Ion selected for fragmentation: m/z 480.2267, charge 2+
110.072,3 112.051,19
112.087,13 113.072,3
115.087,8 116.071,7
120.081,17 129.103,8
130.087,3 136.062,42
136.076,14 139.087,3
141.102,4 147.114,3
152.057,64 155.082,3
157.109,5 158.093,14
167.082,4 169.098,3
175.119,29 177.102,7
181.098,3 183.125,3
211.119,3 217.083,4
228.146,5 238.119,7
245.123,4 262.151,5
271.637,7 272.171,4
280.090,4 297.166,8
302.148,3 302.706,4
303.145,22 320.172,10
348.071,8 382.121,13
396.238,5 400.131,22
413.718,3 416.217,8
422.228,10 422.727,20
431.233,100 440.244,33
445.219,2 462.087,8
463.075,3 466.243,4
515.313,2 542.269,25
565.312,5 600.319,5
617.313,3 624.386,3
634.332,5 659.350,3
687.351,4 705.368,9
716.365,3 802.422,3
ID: RAS(ph)VFGSR (99%)
PTMs: phosphorylation on S3
Monoisotopic mass: 958.4386 Da
Precursor mass error: +0.3 ppm
Explained intensity: 36%
Protein match: Filamentation protein (NCU16652, U9W303)
Protein positions: 742-749
Matched peaks: 112.087 [immonium R-NH3], 120.081 [immonium F], 157.109 [y(1)-H2O], 158.093 [y(1)-NH3], 175.119 [y(1)], 211.119 [b(2)-NH3], 228.146 [b(2)], 245.123 [y(2)-NH3], 262.151 [y(2)], 297.166 [b(3)-H3PO4], 302.148 [y(3)-NH3], 396.238 [b(4)-H3PO4], 431.233 [p-H3PO4++], 466.243 [y(4)], 565.312 [y(5)], 600.319 [b(6)-H3PO4], 634.332 [y(6)-H3PO4], 687.351 [b(7)-H3PO4], 705.368 [y(7)-H3PO4]

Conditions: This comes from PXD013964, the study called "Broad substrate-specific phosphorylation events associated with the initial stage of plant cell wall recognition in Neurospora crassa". Sample source (organism): Neurospora crassa. The digestion used trypsin. The measurements were made on Q Exactive.